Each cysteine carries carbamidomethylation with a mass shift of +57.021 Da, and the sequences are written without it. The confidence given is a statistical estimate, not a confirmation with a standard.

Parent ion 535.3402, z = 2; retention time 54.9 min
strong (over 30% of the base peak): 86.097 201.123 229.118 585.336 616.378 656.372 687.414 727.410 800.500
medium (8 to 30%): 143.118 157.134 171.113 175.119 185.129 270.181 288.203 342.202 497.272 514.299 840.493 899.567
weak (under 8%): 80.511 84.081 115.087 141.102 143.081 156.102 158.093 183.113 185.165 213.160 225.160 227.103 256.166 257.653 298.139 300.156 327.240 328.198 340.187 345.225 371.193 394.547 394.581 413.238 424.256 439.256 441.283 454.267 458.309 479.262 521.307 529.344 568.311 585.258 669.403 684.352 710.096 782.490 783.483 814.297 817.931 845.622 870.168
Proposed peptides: {"AVVLASALGIR": "99%"}
Modifications: none
Share of listed intensity explained: 47%
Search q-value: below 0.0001
Precursor neutral mass: 1068.666 Da
Order taken from the database: A1-V2
Peaks accounted for: Imm-L/I at 86.097; a_2 at 143.118; int. LA-CO at 157.134; y_1-NH3 at 158.093; b_2 at 171.113; y_1 at 175.119; int. LA at 185.129; int. VL-CO at 185.165; int. VL at 213.160; b_3 at 270.181; y_2 at 288.203; y_3-NH3 at 328.198; y_3 at 345.225; y_4-NH3 at 441.283; y_4 at 458.309; y_5 at 529.344; y_6 at 616.378; y_7-H2O at 669.403; y_7 at 687.414; y_8 at 800.500; y_9 at 899.567
Probable co-eluting peptide: DLLAAAPELR (2+), giving b_2 at 229.118; b_3 at 342.202; b_4 at 413.238; y_4 at 514.299; y_5 at 585.336; y_6 at 656.372; y_7 at 727.410; y_8 at 840.493

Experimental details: Proteins were cut into peptides with trypsin. Mass spectrometer used: Q Exactive.